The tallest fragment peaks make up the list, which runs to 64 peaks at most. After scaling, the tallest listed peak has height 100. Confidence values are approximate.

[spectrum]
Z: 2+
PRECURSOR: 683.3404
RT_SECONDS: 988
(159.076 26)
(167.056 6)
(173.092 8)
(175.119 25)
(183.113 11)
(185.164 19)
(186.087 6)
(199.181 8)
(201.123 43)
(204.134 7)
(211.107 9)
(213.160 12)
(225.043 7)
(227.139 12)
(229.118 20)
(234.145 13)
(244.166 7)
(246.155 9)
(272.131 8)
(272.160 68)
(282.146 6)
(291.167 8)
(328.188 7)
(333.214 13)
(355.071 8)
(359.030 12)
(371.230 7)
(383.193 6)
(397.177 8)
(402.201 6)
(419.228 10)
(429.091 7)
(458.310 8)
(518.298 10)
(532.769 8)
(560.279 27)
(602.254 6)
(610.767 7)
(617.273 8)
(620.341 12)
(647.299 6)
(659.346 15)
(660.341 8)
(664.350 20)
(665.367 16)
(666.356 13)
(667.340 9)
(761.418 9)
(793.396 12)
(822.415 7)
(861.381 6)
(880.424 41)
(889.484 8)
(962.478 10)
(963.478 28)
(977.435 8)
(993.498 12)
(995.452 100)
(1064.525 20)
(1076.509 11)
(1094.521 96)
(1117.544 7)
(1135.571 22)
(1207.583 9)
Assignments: 234.145 is y2+ +SK, 333.214 is y3+ +V, 664.350 is y6+ +TTE, 793.396 is y7+ +E, 880.424 is y8+ +S, 995.452 is y9+ +D, 1094.521 is y10+ +V, 159.076 is b2+ +SA, 272.160 is b3+ +I, 371.230 is b4+ +V, 977.435 is y9-H2O+, 1076.509 is y10-H2O+, 244.166 is a3+, 185.164 is int IV-CO, 201.123 is int EV-CO, 211.107 is int EV-H2O, 213.160 is int IV, 229.118 is int EV, 328.188 is int IVD
Best match: SAIVDSETTEVSK, probability 0.99
Modifications: none
Calculated mass: 1364.6671 Da
Mass error: -0.6 ppm
Bond coverage: 8 of 12
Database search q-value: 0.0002
Observed mass: 1364.666 Da

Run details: Species: Nicotiana benthamiana. Conditions of this sample: material: leaf; treatment: biotin labelling; time: 2 h; extract: streptavidin enrichment of biotinylated proteins. Protease for the digest: trypsin. Fragmentation was carried out by HCD, with Q Exactive as the instrument.